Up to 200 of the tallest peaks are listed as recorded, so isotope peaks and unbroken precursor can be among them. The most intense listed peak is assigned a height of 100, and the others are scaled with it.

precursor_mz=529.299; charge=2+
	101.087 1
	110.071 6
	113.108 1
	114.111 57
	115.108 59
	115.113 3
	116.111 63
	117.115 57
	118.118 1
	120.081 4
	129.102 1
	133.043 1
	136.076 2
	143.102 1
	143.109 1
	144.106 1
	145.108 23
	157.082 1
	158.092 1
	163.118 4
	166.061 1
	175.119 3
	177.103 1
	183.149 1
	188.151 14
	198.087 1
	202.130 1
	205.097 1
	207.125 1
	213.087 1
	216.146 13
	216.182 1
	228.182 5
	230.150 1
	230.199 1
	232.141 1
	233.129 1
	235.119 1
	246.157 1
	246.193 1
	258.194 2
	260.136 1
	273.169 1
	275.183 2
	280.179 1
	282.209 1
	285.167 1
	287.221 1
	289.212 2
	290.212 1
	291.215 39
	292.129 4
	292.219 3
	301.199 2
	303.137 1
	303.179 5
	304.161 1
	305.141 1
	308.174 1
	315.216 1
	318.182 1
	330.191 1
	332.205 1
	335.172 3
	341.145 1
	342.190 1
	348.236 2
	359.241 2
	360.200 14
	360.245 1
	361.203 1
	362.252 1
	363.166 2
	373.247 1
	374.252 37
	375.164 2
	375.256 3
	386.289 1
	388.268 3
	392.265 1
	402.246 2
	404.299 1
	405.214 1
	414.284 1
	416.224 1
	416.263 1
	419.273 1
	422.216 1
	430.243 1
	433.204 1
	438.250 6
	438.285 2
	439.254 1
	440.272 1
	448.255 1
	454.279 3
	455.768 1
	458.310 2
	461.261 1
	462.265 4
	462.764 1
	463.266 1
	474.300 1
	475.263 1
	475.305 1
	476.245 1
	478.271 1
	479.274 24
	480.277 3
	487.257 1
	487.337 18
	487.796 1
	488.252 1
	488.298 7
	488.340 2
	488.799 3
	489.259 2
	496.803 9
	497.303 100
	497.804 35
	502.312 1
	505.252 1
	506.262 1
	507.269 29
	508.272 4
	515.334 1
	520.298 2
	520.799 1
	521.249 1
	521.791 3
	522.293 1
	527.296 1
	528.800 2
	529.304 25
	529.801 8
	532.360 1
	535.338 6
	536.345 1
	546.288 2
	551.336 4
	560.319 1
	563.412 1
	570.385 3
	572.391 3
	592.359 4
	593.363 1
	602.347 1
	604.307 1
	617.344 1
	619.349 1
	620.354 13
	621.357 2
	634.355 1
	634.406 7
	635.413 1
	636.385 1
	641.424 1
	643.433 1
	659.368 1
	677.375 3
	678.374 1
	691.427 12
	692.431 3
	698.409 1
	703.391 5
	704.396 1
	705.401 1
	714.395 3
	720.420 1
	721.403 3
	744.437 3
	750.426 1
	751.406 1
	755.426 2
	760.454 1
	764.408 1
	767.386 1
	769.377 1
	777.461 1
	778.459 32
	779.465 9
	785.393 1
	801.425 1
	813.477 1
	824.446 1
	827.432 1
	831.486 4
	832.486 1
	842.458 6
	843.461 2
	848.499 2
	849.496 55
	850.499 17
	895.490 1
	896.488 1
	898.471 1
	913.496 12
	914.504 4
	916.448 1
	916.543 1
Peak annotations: 291.22 y1 | 438.25 y2 | 551.34 y3 | 698.41 y4 | 755.43 y5 | 842.46 y6 | 216.15 b1 | 303.18 b2 | 360.20 b3 | 507.27 b4 | 620.35 b5 | 767.39 b6 | 374.25 y2-CH4SO | 487.34 y3-CH4SO | 634.41 y4-CH4SO | 691.43 y5-CH4SO | 778.46 y6-CH4SO | 824.45 y6-H2O | 285.17 b2-H2O | 342.19 b3-H2O | 489.26 b4-H2O | 602.35 b5-H2O | 703.39 b6-CH4SO | 188.15 a1 | 275.18 a2 | 332.21 a3 | 479.27 a4 | 592.36 a5 | 497.30 p-CH4SO^2 | 520.30 p-H2O^2 | 529.30 p^2 | 292.13 int SGF | 318.18 int GFL | 405.21 int SGFL | 120.08 immonium F | 145.11 whole tag | 114.11 reporter ion | 115.11 reporter ion | 115.11 reporter ion | 116.11 reporter ion | 117.12 reporter ion | 118.12 reporter ion isotope | 292.22 y1 isotope | 361.20 b3 isotope | 375.26 y2-CH4SO isotope | 439.25 y2 isotope | 480.28 a4 isotope | 497.80 p-CH4SO^2 isotope | 508.27 b4 isotope | 520.80 p-H2O^2 isotope | 529.80 p^2 isotope | 593.36 a5 isotope | 621.36 b5 isotope | 635.41 y4-CH4SO isotope | 692.43 y5-CH4SO isotope | 704.40 b6-CH4SO isotope | 705.40 b6-CH4SO 2nd isotope | 779.47 y6-CH4SO isotope | 843.46 y6 isotope
Likeliest peptide: [iTRAQ4plex]-ASGFLM[Oxidation]K[iTRAQ4plex] - 99%
Elemental formula: C42[13C]6H80N10[15N]2O12S
Calculated monoisotopic mass: 1056.5881 Da
Bonds covered: 6 of 6
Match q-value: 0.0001
Protein's organism: Mus musculus
Measured neutral mass: 1056.583 Da
Residues the ladder does not order: none

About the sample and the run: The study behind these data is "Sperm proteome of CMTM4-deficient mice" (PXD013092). The sample was sourced from Mus musculus. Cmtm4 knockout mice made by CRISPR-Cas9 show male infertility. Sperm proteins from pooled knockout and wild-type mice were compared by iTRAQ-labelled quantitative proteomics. Sample details: material: sperm; itraq mix: Cmtm4 knockout and wild type. Peptides were produced with trypsin as the protease. These spectra were measured on Q Exactive.